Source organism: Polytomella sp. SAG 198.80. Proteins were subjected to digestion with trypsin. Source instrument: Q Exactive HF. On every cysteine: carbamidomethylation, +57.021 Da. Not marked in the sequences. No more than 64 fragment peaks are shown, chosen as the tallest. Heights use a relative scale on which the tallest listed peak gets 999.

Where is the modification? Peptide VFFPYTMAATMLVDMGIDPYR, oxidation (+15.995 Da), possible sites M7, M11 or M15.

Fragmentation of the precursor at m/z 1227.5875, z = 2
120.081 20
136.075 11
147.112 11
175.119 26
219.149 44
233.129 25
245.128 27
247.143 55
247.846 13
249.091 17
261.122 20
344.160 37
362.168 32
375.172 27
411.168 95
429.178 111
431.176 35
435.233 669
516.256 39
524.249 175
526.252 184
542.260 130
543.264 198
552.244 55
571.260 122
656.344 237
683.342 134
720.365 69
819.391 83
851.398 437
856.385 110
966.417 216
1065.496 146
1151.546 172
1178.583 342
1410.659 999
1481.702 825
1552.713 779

Answer: M7 (VFFPYTM(+15.99)AATMLVDMGIDPYR). The ions y12 at 1410.659 and y13 at 1481.702 fit M7 and not M11. The fragment evidence, y7 at 851.398, y12 at 1410.659 and y13 at 1481.702, agrees with M7 but not with M15.

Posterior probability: 90%
Interpreted peaks:
imm F 120.081
imm Y 136.075
y1 175.119
a2 219.149
internal-PY-CO 233.129
internal-FP 245.128
b2 247.143
internal-TM(+15.99) 249.091
internal-PY 261.122
internal-PYT-H2O 344.160
internal-PYT 362.168
y3 435.233
y6 720.365
y7 851.398
y9 1065.496
y10 1178.583
y12 1410.659
y13 1481.702